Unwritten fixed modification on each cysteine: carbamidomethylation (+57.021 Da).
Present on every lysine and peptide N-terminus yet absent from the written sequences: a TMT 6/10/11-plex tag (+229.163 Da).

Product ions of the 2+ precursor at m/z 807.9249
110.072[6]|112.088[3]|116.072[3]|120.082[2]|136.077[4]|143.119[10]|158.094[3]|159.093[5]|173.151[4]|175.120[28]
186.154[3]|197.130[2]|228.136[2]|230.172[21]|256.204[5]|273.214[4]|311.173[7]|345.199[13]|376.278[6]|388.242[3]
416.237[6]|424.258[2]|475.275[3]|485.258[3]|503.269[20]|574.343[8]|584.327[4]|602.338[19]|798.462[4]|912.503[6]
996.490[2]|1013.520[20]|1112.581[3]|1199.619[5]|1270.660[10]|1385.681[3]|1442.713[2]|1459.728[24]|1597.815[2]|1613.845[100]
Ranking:
#1 DASVPVNINWDR (99%)
Modifications: only the fixed ones
Formula: C68[13C]4H112N19[15N]O22
Monoisotopic mass: 1613.8365 Da
Mass error: -0.8 ppm
Bonds covered: 7 of 11
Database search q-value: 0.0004
Source protein: Electron transfer flavoprotein-ubiquinone oxidoreductase (fixC, Q0KC07)
Measured neutral mass: 1613.835 Da
Residues whose order the peaks leave open: P5-V6, I8-D11
Marked peaks: 112.088 (immonium R-17), 158.094 (y(1)-17), 159.093 (immonium W), 175.120 (y(1)), 197.130 (int. VP), 228.136 (int. NI), 230.172 (tag ion), 311.173 (int. PVN), 345.199 (b(1)), 388.242 (a(2)), 416.237 (b(2)), 424.258 (int. PVNI), 475.275 (a(3)), 485.258 (b(3)-18), 503.269 (b(3)), 574.343 (a(4)), 584.327 (b(4)-18), 602.338 (b(4)), 798.462 (b(6)), 912.503 (b(7)), 996.490 (y(8)-17), 1013.520 (y(8)), 1112.581 (y(9)), 1199.619 (y(10)), 1270.660 (y(11))

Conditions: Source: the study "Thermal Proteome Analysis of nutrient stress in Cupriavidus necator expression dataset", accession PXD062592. Sample from Cupriavidus necator H16. Recorded for this sample: strain: H16; material: cells. Proteolytic enzyme: trypsin. The data come from Q Exactive. Multiply charged fragments may be listed at their singly charged m/z, since the data were charge-deconvoluted.